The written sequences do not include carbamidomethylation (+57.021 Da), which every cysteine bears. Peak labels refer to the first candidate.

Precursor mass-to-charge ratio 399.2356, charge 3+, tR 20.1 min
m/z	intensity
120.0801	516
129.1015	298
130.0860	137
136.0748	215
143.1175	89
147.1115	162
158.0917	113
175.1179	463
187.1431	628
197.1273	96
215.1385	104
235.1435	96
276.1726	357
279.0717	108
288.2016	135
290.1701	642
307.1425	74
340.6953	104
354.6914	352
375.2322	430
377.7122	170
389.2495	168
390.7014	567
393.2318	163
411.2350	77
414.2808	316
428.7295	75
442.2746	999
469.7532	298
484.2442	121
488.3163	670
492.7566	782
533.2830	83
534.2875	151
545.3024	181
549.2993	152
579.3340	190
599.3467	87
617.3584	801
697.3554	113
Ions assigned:
442.2746: b4
617.3584: y5
488.3163: y4
290.1701: b5^2
187.1431: LT-CO internal
175.1179: y1
375.2322: y3
354.6914: b6^2
414.2808: a4
579.3340: b5
377.7122: y6^2
393.2318: precursor-H2O^3
288.2016: y2
158.0917: y1-NH3
215.1385: LT internal
197.1273: LT-H2O internal
599.3467: y5-H2O
411.2350: b7^2
Sequence: RLTAHELSLR (0.99)
PTMs: none
Formula: C51H90N18O15
Mass error: +1.4 ppm
Matched intensity: 57%
Organism: Caenorhabditis elegans
Precursor neutral mass: 1194.685 Da
Order not shown by the fragments: R1-A4

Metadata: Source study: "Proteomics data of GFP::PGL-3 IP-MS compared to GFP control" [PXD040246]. The sample derives from Caenorhabditis elegans. Conditions of this sample: material: embryos; treatment: heat stress (26 °C); extract: GFP-Trap immunoprecipitation. The proteins were cleaved with trypsin. The spectra come from Orbitrap Exploris 480, and fragmentation was by HCD.